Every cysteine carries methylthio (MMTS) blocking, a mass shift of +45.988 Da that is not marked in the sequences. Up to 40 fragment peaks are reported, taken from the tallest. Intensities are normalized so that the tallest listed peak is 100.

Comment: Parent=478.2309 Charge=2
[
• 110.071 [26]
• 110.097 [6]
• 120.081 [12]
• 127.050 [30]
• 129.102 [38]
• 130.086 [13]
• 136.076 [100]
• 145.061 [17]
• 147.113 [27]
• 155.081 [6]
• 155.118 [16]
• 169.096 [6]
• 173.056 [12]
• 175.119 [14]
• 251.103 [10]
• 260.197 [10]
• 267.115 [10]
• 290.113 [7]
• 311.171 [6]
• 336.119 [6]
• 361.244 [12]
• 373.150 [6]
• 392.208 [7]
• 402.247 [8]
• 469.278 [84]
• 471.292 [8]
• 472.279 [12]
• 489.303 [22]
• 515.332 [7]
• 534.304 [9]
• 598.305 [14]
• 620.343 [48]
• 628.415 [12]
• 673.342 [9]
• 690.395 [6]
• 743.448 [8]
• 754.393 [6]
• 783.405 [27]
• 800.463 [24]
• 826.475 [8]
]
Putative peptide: GDYMQTLK
Confidence: secure, 99%
Modifications: none | Formula: C41H66N10O14S | Calculated mass: 954.4481 Da | Error: -0.9 ppm | Explained intensity: 51% | Bonds covered: 6 of 7
Assigned peaks: 147.113 y1, 260.197 y2, 361.244 y3, 489.303 y4, 620.343 y5, 783.405 y6, 392.208 y6²⁺, 173.056 b2, 336.119 b3, 129.102 y1-H2O, 130.086 y1-NH3, 471.292 y4-H2O, 472.279 y4-NH3, 145.061 a2, 136.076 immonium Y

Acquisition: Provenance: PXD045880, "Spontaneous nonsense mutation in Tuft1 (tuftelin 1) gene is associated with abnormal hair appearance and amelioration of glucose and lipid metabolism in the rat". Source organism: Rattus norvegicus. Sample details: strain: BXH6 recombinant inbred; material: liver; genotype: Tuft1 nonsense mutant. The protein sample was treated with trypsin for digestion. Which instrument and fragmentation? Orbitrap Exploris 480 and HCD.